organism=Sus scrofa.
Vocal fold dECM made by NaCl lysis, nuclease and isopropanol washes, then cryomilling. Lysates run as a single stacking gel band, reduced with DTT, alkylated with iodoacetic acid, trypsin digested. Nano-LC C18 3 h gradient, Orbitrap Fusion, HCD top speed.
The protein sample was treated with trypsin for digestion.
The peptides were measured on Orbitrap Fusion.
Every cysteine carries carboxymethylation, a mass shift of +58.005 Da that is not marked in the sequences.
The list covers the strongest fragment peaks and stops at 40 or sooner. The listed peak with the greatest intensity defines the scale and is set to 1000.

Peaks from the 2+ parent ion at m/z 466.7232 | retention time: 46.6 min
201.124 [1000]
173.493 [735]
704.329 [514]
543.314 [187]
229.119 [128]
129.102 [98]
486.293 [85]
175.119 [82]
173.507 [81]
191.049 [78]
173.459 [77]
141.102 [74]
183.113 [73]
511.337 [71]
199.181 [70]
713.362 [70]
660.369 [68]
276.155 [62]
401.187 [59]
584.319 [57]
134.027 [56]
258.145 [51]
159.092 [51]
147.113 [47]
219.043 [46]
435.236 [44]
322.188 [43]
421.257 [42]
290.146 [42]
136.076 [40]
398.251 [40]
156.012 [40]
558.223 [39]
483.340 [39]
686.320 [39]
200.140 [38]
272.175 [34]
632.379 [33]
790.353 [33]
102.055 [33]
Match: DLCGPLEK - confident
Mods: only the fixed ones
Molecular formula: C39H65N9O15S
Intensity explained: 53%
Bond coverage: 5 of 7
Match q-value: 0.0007
Peak annotations:
147.113,y1
276.155,y2
486.293,y4
543.314,y5
704.329,y6
229.119,b2
129.102,y1-H2O
258.145,y2-H2O
686.320,y6-H2O
201.124,a2
191.049,int(CG-CO)
219.043,int(CG)
102.055,immonium E